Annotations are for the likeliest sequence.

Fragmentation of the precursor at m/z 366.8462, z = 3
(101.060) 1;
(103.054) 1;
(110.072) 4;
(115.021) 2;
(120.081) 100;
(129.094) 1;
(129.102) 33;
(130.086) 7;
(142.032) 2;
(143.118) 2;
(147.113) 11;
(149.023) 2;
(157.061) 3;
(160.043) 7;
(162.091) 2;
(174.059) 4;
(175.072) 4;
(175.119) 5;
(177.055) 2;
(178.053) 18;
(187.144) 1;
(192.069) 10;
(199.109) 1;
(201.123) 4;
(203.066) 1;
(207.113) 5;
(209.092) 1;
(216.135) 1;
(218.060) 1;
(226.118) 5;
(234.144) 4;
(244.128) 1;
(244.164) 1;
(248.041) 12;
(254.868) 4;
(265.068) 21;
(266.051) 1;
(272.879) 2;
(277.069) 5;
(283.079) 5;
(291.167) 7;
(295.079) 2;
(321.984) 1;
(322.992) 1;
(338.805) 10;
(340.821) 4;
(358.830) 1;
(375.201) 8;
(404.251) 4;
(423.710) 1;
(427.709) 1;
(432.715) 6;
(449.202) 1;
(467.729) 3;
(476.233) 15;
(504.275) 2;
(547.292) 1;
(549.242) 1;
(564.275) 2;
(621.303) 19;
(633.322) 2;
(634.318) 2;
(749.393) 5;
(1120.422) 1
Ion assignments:
mz,ion
147.11,y1 +K
234.14,y2 +S
291.17,y3 +G
404.25,y4 +L
564.28,y5 +C(+57.02)
621.30,y6 +G
749.39,y7 +K
375.20,y7^2
432.72,y8^2 +D
476.23,y9^2 +S
129.10,y1-H2O
130.09,y1-NH3
216.14,y2-H2O
423.71,y8-H2O^2
207.11,a2
175.07,internal-SD-CO
203.07,internal-SD
218.06,internal-GC(+57.02)
244.13,internal-DK
120.08,immonium F
Rank 1: FSDKGC(+57.02)LGSK
Match confidence: 99%
Molecular formula: C46H75N13O16S | Precursor error: -0.7 ppm | Intensity explained: 59% | Backbone bonds with an ion: 9 of 9 | From protein: Spermatogenesis-associated protein 31E1 (SPATA31E1, Q6ZUB1) | Position in protein: 702-711 | Precursor neutral mass: 1097.517 Da

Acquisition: Sample origin: Homo sapiens. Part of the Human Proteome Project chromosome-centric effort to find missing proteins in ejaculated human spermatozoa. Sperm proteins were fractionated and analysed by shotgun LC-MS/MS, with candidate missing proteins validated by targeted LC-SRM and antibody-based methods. Recorded for this sample: material: ejaculated spermatozoa. Protease: trypsin. Peptide fragmentation: HCD.